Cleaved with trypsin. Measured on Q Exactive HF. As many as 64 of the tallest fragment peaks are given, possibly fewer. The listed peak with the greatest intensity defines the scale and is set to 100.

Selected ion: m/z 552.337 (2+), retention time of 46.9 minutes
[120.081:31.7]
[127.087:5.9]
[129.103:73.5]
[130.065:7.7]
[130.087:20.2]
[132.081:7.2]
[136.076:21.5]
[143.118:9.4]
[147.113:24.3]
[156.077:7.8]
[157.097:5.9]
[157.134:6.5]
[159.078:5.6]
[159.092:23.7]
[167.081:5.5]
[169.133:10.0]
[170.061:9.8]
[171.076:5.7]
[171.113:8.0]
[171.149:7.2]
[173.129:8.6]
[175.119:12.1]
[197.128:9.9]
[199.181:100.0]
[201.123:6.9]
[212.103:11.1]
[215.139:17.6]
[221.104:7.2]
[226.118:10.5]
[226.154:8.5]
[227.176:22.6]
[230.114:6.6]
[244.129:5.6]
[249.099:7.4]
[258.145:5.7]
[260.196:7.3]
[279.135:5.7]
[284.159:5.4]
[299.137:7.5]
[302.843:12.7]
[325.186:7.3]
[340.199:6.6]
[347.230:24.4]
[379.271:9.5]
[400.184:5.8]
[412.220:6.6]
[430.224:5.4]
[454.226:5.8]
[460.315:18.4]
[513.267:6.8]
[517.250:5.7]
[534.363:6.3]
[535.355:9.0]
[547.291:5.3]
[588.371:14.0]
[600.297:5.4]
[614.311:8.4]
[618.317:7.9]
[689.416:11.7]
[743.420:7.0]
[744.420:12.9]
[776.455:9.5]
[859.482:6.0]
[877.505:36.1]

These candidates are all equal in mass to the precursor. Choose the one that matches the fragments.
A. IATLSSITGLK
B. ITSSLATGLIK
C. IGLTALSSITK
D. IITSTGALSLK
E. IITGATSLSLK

D fits best.

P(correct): 99%
Peak labels: 147.113 y(1) | 260.196 y(2) | 347.230 y(3) | 460.315 y(4) | 588.371 y(6) | 689.416 y(7) | 776.455 y(8) | 877.505 y(9) | 227.176 b(2) | 129.103 y(1)-H2O | 130.087 y(1)-NH3 | 859.482 y(9)-H2O | 199.181 a(2) | 212.103 int(TGA-H2O) | 230.114 int(TGA)